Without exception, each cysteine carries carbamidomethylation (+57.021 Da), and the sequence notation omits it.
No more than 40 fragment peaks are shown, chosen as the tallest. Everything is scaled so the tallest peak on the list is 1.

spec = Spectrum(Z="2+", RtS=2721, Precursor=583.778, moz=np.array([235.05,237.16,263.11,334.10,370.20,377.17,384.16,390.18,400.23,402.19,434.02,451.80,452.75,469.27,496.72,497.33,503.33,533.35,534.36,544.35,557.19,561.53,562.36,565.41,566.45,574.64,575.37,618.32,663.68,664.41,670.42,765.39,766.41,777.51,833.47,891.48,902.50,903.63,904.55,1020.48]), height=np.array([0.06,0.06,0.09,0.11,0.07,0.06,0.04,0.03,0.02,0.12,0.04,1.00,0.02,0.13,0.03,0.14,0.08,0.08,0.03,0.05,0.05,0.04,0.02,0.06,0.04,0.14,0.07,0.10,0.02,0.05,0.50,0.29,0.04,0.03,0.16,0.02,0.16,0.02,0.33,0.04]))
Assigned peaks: [(390.18, "y3 +NEK"), (503.33, "y4 +I"), (618.32, "y5 +D"), (765.39, "y6 +F"), (902.50, "y7 +H"), (451.80, "y7^2"), (533.35, "y8^2 +Y"), (402.19, "b3 +TYH"), (664.41, "b5 +FD"), (777.51, "b6 +I"), (891.48, "b7 +N"), (1020.48, "b8 +E"), (384.16, "b3-18"), (237.16, "a2"), (574.64, "precursor-18^2"), (766.41, "y6 isotope"), (903.63, "y7 isotope")]
Top hit: TYHFDINEK
How sure: confident
PTMs: none
Share of listed intensity explained: 52%
Backbone bonds with an ion: 8 of 8
Protein: Aldose 1-epimerase (galM, P39840)
Organism: Bacillus subtilis

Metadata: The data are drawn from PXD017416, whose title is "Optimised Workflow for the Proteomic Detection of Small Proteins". The sample was sourced from Bacillus subtilis subsp. subtilis str. 168. Conditions of this sample: strain: 168 trp+; material: cells; extract: trypsin digest; method: LTQ Orbitrap Elite, CID. The protein sample was treated with trypsin for digestion. These are CID spectra. Fragment m/z values are accurate only to about 0.5.